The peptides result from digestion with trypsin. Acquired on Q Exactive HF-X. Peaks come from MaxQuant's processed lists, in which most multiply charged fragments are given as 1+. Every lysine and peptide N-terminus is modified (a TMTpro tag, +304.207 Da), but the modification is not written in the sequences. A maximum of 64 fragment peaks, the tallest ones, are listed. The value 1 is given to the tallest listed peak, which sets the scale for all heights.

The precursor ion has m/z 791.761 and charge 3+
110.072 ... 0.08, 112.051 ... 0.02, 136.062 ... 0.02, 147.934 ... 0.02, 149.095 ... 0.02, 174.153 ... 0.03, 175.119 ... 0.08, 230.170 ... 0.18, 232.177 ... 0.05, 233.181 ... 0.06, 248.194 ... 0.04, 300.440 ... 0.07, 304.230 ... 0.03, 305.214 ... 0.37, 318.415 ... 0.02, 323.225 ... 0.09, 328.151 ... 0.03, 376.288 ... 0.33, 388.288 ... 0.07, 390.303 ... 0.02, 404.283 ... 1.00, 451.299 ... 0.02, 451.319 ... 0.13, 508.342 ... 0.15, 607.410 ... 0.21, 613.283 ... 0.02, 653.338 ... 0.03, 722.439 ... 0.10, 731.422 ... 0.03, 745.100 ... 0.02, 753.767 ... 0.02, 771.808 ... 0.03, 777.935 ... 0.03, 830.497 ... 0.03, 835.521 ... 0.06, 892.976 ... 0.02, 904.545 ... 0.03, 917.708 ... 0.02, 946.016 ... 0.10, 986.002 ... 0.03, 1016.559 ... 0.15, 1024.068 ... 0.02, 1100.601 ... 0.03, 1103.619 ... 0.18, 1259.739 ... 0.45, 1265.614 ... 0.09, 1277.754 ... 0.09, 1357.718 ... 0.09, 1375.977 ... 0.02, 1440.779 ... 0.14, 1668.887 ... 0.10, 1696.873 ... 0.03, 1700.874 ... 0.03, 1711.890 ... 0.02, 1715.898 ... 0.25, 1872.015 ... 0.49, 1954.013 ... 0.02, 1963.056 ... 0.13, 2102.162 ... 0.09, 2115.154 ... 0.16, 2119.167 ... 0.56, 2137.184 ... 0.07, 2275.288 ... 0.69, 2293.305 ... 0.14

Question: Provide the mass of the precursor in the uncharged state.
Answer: Mass (neutral) 2372.261 Da, computed as (m/z − 1.00728) × 3.

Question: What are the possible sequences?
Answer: {"VPETVADARQS(ph)IDVGK": "very high, 99%"}

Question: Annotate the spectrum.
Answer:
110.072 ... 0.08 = unknown, 112.051 ... 0.02 = unknown, 136.062 ... 0.02 = unknown, 147.934 ... 0.02 = unknown, 149.095 ... 0.02 = unknown, 174.153 ... 0.03 = unknown, 175.119 ... 0.08 = unknown, 230.170 ... 0.18 = unknown, 232.177 ... 0.05 = unknown, 233.181 ... 0.06 = unknown, 248.194 ... 0.04 = unknown, 300.440 ... 0.07 = unknown, 304.230 ... 0.03 = unknown, 305.214 ... 0.37 = tag ion, 318.415 ... 0.02 = unknown, 323.225 ... 0.09 = unknown, 328.151 ... 0.03 = internal PET, 376.288 ... 0.33 = a1+, 388.288 ... 0.07 = unknown, 390.303 ... 0.02 = unknown, 404.283 ... 1.00 = b1+, 451.299 ... 0.02 = unknown, 451.319 ... 0.13 = y1+, 508.342 ... 0.15 = y2+, 607.410 ... 0.21 = y3+, 613.283 ... 0.02 = internal PETVAD, 653.338 ... 0.03 = unknown, 722.439 ... 0.10 = y4+, 731.422 ... 0.03 = b4+, 745.100 ... 0.02 = unknown, 753.767 ... 0.02 = unknown, 771.808 ... 0.03 = unknown, 777.935 ... 0.03 = unknown, 830.497 ... 0.03 = b5+, 835.521 ... 0.06 = y5+, 892.976 ... 0.02 = unknown, 904.545 ... 0.03 = y6-H3PO4+, 917.708 ... 0.02 = unknown, 946.016 ... 0.10 = unknown, 986.002 ... 0.03 = unknown, 1016.559 ... 0.15 = b7+, 1024.068 ... 0.02 = unknown, 1100.601 ... 0.03 = unknown, 1103.619 ... 0.18 = unknown, 1259.739 ... 0.45 = y9-H3PO4+, 1265.614 ... 0.09 = unknown, 1277.754 ... 0.09 = unknown, 1357.718 ... 0.09 = y9+, 1375.977 ... 0.02 = unknown, 1440.779 ... 0.14 = b11-H3PO4+, 1668.887 ... 0.10 = b13-H3PO4+, 1696.873 ... 0.03 = unknown, 1700.874 ... 0.03 = unknown, 1711.890 ... 0.02 = unknown, 1715.898 ... 0.25 = unknown, 1872.015 ... 0.49 = y15-H3PO4+, 1954.013 ... 0.02 = unknown, 1963.056 ... 0.13 = unknown, 2102.162 ... 0.09 = unknown, 2115.154 ... 0.16 = unknown, 2119.167 ... 0.56 = unknown, 2137.184 ... 0.07 = unknown, 2275.288 ... 0.69 = unknown, 2293.305 ... 0.14 = unknown

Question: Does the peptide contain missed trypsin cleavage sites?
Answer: Yes: after R9 (1 in all).